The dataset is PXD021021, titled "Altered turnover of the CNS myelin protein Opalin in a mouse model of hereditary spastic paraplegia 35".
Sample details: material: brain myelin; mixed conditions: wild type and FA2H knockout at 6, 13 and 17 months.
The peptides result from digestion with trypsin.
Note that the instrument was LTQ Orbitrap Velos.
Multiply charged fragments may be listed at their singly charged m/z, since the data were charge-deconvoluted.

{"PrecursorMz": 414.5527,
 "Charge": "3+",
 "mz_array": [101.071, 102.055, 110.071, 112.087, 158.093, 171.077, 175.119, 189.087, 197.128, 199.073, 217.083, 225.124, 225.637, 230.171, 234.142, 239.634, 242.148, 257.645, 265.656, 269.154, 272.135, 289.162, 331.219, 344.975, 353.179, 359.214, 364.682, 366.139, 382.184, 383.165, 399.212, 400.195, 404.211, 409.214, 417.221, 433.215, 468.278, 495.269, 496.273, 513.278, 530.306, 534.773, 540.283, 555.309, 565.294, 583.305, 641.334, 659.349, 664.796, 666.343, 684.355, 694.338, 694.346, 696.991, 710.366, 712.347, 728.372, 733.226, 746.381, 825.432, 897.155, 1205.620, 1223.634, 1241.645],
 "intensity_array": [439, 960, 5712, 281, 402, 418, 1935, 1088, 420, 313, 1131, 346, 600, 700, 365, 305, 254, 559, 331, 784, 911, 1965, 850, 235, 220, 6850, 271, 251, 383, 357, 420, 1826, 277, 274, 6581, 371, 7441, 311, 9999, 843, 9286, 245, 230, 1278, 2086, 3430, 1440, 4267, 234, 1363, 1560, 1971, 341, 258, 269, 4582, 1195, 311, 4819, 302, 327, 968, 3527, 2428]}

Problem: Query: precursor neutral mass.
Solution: Mass (neutral) 1240.636 Da, computed as (m/z − 1.00728) × 3.

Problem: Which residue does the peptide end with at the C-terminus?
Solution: Arginine, symbol R.

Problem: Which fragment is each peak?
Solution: 175.12 (y1), 289.16 (y2), 417.22 (y3), 530.31 (y4), 265.66 (y4^2+), 659.35 (y5), 746.38 (y6), 359.21 (b1), 496.27 (b2), 583.31 (b3), 712.35 (b4), 825.43 (b5), 158.09 (y1-17), 272.14 (y2-17), 399.21 (y3-18), 400.20 (y3-17), 513.28 (y4-17), 641.33 (y5-18), 728.37 (y6-18), 433.22 (y7-18^2+), 239.63 (b2-18^2+), 565.29 (b3-18), 694.34 (b4-18), 404.21 (b5-18^2+), 331.22 (a1), 468.28 (a2), 555.31 (a3), 684.36 (a4), 1241.65 (precursor), 189.09 (internal SE-28), 199.07 (internal SE-18), 217.08 (internal SE), 242.15 (internal LQ), 101.07 (Imm-Q), 102.06 (Imm-E), 110.07 (Imm-H), 112.09 (Imm-R-17), 230.17 (tag ion)

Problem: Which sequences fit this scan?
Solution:
* (tmt)-EHSELQNR, probability 99%